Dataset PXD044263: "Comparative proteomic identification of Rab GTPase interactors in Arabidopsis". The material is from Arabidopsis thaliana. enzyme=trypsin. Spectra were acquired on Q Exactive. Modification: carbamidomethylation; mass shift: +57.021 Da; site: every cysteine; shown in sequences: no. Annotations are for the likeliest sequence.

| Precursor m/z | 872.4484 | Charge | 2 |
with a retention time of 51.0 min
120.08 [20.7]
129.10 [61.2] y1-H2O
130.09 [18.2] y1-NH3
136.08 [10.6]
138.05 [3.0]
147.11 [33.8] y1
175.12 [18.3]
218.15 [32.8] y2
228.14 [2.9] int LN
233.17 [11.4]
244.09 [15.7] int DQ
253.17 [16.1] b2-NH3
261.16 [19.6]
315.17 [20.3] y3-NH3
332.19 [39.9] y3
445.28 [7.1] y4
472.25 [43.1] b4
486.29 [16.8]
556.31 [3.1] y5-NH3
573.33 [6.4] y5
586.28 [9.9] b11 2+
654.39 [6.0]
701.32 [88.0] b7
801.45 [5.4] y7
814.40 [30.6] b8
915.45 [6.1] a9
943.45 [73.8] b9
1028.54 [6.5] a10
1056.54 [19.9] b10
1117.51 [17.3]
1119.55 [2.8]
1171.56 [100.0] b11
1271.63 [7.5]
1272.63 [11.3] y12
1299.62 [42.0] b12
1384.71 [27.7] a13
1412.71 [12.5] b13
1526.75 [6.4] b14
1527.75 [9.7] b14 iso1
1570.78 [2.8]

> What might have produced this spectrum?
LRSDGGDIELDQLNAK (confidence 0.99)

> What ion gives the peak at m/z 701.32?
Identity of m/z 701.32: b7 - the first 7 residues (LRSDGGD), charge 1+.

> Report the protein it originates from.
Uncharacterized protein (C24_LOCUS8676, A0A5S9X107), residues 37 to 52; the same sequence is also encoded elsewhere (other genes: 5).